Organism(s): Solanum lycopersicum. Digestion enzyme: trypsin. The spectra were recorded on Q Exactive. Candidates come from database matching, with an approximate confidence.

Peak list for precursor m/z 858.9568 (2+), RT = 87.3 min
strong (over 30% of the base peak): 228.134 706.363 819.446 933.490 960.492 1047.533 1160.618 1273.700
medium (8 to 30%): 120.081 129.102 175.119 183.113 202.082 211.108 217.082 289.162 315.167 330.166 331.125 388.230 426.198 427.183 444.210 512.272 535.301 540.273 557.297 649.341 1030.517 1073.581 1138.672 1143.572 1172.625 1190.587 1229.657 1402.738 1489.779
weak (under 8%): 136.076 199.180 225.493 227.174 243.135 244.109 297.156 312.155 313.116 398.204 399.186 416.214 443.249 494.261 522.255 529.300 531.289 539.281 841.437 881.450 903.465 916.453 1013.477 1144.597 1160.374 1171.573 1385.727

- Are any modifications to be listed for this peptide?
  Nope.

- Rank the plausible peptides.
  LNSELLNNLGNFVNR (confidence 99%)

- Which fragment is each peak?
  120.081,imm. F
175.119,y1
199.180,int(LL-CO)
202.082,int(NS)
211.108,b2-NH3
217.082,int(SE)
227.174,int(LL)
228.134,b2
243.135,int(EL)
289.162,y2
297.156,b3-H2O
312.155,int(SEL-H2O)
313.116,int(NSE-H2O)
315.167,b3
330.166,int(SEL)
331.125,int(NSE)
388.230,y3
416.214,a4
426.198,b4-H2O
427.183,b4-NH3
443.249,int(SELL)
444.210,b4
529.300,a5
535.301,y4
539.281,b5-H2O
557.297,b5
649.341,y5
706.363,y6
819.446,y7
933.490,y8
1047.533,y9
1160.618,y10
1273.700,y11
1385.727,y12-NH3
1402.738,y12
1489.779,y13

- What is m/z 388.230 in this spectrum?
  Ion y3 is the peak at m/z 388.230: the last 3 residues (VNR), charge 1+.

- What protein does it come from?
  methionine--tRNA ligase (A0A3Q7I1F3), residues 406 to 420.

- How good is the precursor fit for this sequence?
  The m/z should be 858.9550 in theory, so the error is +2.1 ppm.